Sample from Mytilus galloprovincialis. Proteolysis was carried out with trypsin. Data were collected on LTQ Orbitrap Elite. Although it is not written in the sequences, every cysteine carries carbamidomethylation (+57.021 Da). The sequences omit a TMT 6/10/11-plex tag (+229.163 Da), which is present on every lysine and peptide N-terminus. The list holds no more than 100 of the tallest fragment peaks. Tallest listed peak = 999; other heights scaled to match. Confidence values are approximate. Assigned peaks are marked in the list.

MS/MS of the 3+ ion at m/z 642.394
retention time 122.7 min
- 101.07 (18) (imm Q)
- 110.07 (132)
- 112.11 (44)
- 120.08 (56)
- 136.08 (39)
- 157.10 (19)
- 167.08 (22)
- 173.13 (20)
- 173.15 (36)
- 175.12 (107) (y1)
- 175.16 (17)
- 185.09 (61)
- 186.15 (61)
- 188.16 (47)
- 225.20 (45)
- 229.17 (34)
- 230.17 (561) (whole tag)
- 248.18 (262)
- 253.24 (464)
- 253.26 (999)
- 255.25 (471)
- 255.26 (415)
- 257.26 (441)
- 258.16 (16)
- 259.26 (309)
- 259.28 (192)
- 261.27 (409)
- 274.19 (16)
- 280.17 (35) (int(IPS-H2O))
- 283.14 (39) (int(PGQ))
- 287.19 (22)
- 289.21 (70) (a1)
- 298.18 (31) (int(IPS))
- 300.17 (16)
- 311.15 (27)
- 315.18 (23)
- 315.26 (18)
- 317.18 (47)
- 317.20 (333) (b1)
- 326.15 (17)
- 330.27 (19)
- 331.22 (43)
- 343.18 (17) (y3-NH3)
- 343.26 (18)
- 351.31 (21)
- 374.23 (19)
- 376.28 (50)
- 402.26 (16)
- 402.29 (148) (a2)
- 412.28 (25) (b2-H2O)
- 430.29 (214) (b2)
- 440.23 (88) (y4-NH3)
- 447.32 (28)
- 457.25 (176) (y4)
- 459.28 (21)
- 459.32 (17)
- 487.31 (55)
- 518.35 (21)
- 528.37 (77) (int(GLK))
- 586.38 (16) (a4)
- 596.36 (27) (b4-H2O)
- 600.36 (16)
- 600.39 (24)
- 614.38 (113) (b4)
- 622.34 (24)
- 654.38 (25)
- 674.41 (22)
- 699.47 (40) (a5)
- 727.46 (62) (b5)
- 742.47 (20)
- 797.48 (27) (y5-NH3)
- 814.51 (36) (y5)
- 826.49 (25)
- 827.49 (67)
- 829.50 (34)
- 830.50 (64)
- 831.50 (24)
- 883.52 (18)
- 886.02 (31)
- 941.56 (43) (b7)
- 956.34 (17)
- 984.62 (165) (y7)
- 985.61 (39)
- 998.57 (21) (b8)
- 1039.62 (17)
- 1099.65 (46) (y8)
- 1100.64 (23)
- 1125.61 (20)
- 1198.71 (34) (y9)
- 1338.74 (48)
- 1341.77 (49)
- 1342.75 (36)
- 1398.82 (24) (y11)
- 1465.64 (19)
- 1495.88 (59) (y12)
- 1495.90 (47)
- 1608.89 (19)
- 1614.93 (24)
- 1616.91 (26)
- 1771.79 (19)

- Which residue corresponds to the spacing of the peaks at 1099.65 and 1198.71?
  The gap amounts to 99.06; the matching residue is valine (V) at residue mass 99.07.

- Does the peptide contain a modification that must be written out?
  No reportable modification.

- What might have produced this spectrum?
  1) SIPSLVDGLKPGQR: 99%

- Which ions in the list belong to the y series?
  y1, y4, y5, y7, y8, y9, y11 and y12.

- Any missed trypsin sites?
  No.

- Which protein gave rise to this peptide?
  DNA topoisomerase 2 (MGAL_10B066694, A0A8B6FY98), residues 745 to 758.